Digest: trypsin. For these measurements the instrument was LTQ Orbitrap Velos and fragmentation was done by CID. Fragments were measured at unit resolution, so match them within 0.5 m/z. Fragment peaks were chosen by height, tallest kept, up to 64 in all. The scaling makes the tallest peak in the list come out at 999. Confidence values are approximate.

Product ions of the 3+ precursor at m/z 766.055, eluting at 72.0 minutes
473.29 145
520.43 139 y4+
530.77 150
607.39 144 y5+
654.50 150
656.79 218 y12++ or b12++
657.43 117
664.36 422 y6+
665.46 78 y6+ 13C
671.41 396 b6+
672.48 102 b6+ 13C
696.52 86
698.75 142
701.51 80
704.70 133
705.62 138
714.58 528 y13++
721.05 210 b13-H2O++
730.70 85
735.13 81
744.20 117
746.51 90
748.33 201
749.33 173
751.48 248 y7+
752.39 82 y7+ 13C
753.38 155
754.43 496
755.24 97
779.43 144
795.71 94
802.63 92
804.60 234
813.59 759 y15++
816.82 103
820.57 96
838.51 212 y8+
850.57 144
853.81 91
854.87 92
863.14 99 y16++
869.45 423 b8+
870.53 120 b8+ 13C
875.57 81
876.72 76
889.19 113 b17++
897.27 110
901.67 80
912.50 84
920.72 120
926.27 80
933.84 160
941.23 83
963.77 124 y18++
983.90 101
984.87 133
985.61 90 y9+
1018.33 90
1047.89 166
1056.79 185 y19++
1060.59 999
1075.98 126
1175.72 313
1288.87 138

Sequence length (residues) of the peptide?
A total of 21 residues.

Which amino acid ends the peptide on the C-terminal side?
That is lysine (K).

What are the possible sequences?
1. AIWSNVVVDPETFSSGSPLYK (confident)

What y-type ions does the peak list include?
y4, y5, y6, y7, y8, y9, y13, y15, y16, y18 and y19.

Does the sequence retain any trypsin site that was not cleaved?
Missed cleavages: none.

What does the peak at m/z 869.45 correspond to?
m/z 869.45 is labelled b8+, which refers to the first 8 residues (AIWSNVVV), charge 1+.

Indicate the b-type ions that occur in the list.
b6, b8 and b17.